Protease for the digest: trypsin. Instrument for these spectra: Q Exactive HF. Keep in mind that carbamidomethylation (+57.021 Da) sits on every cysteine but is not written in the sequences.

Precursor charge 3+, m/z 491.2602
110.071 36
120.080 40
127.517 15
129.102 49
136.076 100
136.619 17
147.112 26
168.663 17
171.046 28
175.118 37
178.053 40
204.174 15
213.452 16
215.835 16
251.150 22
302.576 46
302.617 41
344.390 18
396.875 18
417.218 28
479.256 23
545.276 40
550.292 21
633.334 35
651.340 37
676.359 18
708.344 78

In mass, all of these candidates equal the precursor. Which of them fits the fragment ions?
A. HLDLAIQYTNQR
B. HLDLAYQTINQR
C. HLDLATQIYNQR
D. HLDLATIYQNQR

The peptide is HLDLATIYQNQR (D).

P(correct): 99%
Peak labels: 110.071 is Imm-H, 136.076 is Imm-Y, 175.118 is y1, 251.150 is b2, 417.218 is y3, 479.256 is b4, 545.276 is y4, 550.292 is b5, 633.334 is b6-H2O, 651.340 is b6, 708.344 is y5